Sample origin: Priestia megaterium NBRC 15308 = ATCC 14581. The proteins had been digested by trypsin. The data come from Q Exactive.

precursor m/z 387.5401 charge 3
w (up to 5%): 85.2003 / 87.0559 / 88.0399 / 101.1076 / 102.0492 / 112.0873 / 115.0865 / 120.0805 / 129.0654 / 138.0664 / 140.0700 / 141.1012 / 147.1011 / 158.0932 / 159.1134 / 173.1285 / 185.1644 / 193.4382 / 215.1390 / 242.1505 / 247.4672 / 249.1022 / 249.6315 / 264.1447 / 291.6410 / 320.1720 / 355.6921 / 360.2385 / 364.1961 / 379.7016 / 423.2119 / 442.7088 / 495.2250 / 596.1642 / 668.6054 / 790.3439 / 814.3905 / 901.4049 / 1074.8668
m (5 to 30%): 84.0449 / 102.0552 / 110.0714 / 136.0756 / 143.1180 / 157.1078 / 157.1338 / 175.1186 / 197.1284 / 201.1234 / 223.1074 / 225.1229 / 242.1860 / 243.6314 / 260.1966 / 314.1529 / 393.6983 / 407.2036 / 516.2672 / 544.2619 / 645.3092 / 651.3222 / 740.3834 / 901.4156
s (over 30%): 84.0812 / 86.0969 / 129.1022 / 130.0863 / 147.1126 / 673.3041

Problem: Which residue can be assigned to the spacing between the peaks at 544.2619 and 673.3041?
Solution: They sit 129.0422 apart, and that matches glutamate (E) (residue mass 129.0426).

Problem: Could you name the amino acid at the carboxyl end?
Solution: Lysine, written K.

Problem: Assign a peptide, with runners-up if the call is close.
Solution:
1. SYRHELDIK (0.99)

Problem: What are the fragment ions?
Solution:
mz,ion
84.0449,E-H2O immonium
84.0812,K-NH3 immonium
86.0969,L/I immonium
88.0399,D immonium
101.1076,K immonium
102.0552,E immonium
110.0714,H immonium
112.0873,R-NH3 immonium
129.1022,y1-H2O
130.0863,y1-NH3
136.0756,Y immonium
147.1126,y1
223.1074,a2
242.1860,y2-H2O
260.1966,y2
320.1720,internal YR
393.6983,b6++
407.2036,b3
423.2119,internal RHE
516.2672,a4
544.2619,b4
645.3092,a5
673.3041,b5
901.4156,b7

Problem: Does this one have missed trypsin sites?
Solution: 1 altogether: after R3.

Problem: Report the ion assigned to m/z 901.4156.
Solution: Identity of m/z 901.4156: b7 - the first 7 residues (SYRHELD), charge 1+.